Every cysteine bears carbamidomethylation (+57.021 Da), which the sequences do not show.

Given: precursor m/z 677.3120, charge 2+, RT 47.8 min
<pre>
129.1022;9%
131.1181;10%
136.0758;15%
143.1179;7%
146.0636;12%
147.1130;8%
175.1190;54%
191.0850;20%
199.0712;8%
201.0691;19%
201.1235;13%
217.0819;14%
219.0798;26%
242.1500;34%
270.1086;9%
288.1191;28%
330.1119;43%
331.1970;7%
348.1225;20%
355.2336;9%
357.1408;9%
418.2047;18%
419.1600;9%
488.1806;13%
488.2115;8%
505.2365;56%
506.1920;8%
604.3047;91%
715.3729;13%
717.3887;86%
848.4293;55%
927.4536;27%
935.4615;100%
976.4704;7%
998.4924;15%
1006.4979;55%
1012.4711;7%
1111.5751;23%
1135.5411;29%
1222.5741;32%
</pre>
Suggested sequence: MSEASMIVSGADR
How sure: 0.99
Formula: C53H92N16O21S2 | Calculated monoisotopic mass: 1352.6064 Da | Error: +2.2 ppm | Order not shown by the fragments: G10-D12
Marked peaks: y9 at 935.46, y6 at 604.30, y7 at 717.39, y5 at 505.24, y8 at 848.43, y10 at 1006.50, y1 at 175.12, b3-H2O at 330.11, y12 at 1222.57, y11 at 1135.54, int SEA at 288.12, b2 at 219.08, a2 at 191.09, b3 at 348.12, b2-H2O at 201.07, y4 at 418.20, int SE at 217.08, b5-H2O at 488.18, int SEA-H2O at 270.11, b4 at 419.16, int SE-H2O at 199.07, y5-NH3 at 488.21, b5 at 506.19

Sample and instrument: Sample species: Homo sapiens. Sample conditions: clinical group: histologically normal; time: adult; material: testis; extract: basic reversed-phase peptide fractionation; method: basic reversed-phase fractionation, LTQ Orbitrap Elite; fraction: 03. Protease for the digest: trypsin. Fragment ions were generated by HCD.